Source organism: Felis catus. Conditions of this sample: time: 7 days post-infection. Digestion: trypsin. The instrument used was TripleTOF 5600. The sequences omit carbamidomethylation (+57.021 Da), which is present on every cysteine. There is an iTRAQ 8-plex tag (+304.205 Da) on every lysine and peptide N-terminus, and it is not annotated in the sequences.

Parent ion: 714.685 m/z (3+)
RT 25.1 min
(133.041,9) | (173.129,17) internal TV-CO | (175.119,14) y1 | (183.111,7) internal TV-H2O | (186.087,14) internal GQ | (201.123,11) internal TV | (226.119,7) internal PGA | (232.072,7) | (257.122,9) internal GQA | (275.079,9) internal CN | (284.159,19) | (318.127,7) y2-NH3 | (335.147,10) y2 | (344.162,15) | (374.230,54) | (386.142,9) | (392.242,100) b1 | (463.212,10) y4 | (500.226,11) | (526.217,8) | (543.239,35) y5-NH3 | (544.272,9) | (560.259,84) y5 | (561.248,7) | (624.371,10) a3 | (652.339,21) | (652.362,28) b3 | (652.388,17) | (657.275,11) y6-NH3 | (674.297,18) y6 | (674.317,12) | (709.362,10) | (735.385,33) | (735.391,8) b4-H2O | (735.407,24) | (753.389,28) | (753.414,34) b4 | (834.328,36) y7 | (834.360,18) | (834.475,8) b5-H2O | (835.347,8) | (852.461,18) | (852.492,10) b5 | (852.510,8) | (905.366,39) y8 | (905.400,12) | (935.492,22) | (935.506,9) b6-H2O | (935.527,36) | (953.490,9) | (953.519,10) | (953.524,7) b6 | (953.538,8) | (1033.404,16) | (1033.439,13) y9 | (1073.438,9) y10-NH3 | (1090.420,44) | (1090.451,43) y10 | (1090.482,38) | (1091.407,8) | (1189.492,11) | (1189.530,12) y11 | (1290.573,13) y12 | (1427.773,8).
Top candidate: SPYTVTVGQACNPGACR (confidence 0.99)
PTMs: only the fixed ones; Elemental formula: C82[13C]7H144N27[15N]O29S2; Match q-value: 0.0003; Protein: Calponin-homology (CH) domain-containing protein (FLNA, A0ABI7VSR4); Taxon: Felis catus